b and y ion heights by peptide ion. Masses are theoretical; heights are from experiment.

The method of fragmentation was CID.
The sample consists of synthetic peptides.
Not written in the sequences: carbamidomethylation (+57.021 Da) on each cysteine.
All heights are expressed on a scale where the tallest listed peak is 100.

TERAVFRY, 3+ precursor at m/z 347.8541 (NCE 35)
182.08	2.5 y1
229.62	6.2 b4++
231.10	7.5 b2
243.13	11.2 y3++
279.16	22.5 b5++
292.66	6.2 y4++
328.18	2.5 y5++
338.18	7.5 y2
387.20	3.8 b3
406.23	73.7 y6++
430.74	7.5 b7++
458.24	11.2 b4
470.75	100.0 y7++
485.25	97.5 y3
557.30	3.8 b5
584.32	5.0 y4

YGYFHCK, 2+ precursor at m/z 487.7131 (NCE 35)
147.11	5.0 y1
221.09	29.0 b2
296.14	3.0 y4++
307.14	60.0 y2
377.67	88.0 y5++
384.16	37.0 b3
406.18	72.0 y6++
444.20	73.0 y3
531.22	5.0 b4
591.27	100.0 y4
668.28	51.0 b5
754.33	64.0 y5
811.36	60.0 y6
828.31	16.0 b6

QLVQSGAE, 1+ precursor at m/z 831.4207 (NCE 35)
242.15	1.0 b2
276.12	1.0 y3
341.22	12.0 b3
363.15	22.0 y4
469.28	30.0 b4
491.21	100.0 y5
556.31	43.0 b5
590.28	78.0 y6
613.33	17.0 b6
684.37	86.0 b7
703.36	19.0 y7

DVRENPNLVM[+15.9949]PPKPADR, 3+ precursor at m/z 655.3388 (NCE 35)
390.72	36.7 y7++
413.20	10.0 b7++
458.24	20.0 y4
464.24	20.0 y8++
469.74	40.0 b8++
513.77	6.7 y9++
519.27	16.7 b9++
570.32	3.3 y10++
586.33	3.3 y5
592.79	16.7 b10++
614.29	13.3 b5
675.86	6.7 y12++
683.38	20.0 y6
780.44	100.0 y7
797.41	3.3 y14++
825.38	16.7 b7
837.94	6.7 b15++
895.45	36.7 b16++
927.47	30.0 y8
938.47	26.7 b8
1026.54	6.7 y9
1037.54	23.3 b9
1184.57	20.0 b10